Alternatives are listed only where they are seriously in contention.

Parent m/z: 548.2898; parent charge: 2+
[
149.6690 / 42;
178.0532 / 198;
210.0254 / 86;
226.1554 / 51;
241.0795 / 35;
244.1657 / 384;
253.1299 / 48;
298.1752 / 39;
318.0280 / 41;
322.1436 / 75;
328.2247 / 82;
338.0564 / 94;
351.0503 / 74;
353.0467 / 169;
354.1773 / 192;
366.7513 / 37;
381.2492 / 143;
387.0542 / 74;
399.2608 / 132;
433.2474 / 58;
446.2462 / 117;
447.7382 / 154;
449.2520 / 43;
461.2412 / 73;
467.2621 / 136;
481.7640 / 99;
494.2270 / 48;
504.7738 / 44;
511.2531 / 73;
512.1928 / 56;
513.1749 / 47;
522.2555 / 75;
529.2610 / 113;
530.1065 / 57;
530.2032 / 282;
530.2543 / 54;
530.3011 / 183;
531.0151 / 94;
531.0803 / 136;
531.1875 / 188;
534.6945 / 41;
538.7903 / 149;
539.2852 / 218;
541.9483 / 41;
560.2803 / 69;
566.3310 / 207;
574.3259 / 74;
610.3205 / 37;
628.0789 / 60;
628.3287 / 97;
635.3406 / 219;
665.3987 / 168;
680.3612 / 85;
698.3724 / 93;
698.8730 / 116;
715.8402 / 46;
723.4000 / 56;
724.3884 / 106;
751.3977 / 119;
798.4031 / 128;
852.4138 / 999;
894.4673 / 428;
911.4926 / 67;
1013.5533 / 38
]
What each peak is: y2 (244.1657), y4 (522.2555), y5 (635.3406), y6 (798.4031), y7 (911.4926), y8^2 (504.7738), b3 (298.1752), b4 (461.2412), b5 (574.3259), b7 (852.4138), y2-H2O (226.1554), y7-NH3 (894.4673), y7-NH3^2 (447.7382), a4 (433.2474), precursor-H2O^2 (539.2852)
Proposed peptide: SPLYIYDPK
Assignment confidence: high, 99%
Theoretical neutral mass: 1094.5648 Da
Precursor mass error: +0.2 ppm
Share of listed intensity explained: 39%
Cleavages seen: 6 of 8
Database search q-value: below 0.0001
Observed mass: 1094.565 Da

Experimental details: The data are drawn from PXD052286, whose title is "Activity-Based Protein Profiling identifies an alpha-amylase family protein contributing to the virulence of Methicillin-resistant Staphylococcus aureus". The sample under study is from Staphylococcus aureus. Sample details: strain: USA300 JE2; material: cells; medium: tryptic soy agar with 100 mM MgCl2; time: 24 h growth; extract: streptavidin enrichment of probe-labelled proteins. Protease: trypsin. Fragment spectra were generated by CID and measured on LTQ Orbitrap.